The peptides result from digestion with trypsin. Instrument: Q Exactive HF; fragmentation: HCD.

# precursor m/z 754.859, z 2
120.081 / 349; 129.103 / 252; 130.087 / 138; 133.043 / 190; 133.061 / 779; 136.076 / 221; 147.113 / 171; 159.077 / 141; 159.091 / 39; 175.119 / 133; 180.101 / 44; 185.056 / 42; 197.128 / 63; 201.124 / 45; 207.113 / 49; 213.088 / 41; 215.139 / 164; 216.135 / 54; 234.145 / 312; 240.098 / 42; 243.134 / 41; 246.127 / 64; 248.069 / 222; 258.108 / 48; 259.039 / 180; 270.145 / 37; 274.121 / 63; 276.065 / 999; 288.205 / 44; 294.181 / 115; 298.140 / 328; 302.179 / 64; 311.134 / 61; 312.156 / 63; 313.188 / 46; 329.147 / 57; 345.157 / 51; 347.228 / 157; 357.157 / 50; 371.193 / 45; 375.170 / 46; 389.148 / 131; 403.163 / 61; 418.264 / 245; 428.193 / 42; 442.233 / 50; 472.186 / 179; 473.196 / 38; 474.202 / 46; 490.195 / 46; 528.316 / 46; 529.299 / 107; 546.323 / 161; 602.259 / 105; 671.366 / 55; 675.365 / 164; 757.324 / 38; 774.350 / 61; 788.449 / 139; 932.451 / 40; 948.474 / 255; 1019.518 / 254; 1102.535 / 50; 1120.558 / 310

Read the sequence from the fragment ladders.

Neutral precursor mass: 1507.703 Da, from m/z 754.859 at charge 2+.

y ions in order from the C-terminus, measured from water plus a proton (19.018):
y1 147.113: +128.095 = K
y2 234.145: +87.032 = S
y3 347.228: +113.083 = L/I
y4 418.264: +71.036 = A
y5 546.323: +128.059 = Q
y6 675.365: +129.042 = E
y7 788.449: +113.084 = L/I
y8 948.474: +160.025 = C(+57.02)
y9 1019.518: +71.044 = A
y10 1120.558: +101.040 = T
Subtracting the last y ion from MH+: 388.15 = unidentified residues

b-ion series, N-terminus onward, starting at 1.007 (a proton):
b2 276.065: +275.058 = tentatively C(+57.02) + D, order unknown
b3 389.148: +113.083 = L/I
b4 490.195: +101.047 = T

That gives (275.058 Da)LTAC[+57.0215]LEQALSK; these steps do not settle the rest. Leu and Ile weigh the same, so both are written L.

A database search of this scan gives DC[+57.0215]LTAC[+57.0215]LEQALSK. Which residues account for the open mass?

DC[+57.0215] weighs 275.058, for the gap of 275.058.
The whole peptide comes to 1507.701 Da, against 1507.703 measured.

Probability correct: 0.99
Fragment assignments:
276.065,b2
234.145,y2
1120.558,y10
948.474,y8
1019.518,y9
129.103,y1-18
418.264,y4
248.069,a2
133.043,imm(C(cam))
472.186,b4-18
147.113,y1
215.139,LT internal
675.365,y6
546.323,y5
347.228,y3
788.449,y7
130.087,y1-17
389.148,b3
529.299,y5-17
246.127,C[+57.0215]L-28 internal
274.121,C[+57.0215]L internal
197.128,LT-18 internal
403.163,C[+57.0215]LE internal
311.134,EQA-18 internal
329.147,EQA internal
216.135,y2-18
345.157,AC[+57.0215]L internal
357.157,C[+57.0215]LT-18 internal
258.108,EQ internal
528.316,y5-18
375.170,C[+57.0215]LT internal
490.195,b4
313.188,QAL internal
474.202,AC[+57.0215]LE internal
371.193,LEQ internal
201.124,LS internal
240.098,EQ-18 internal
243.134,LE internal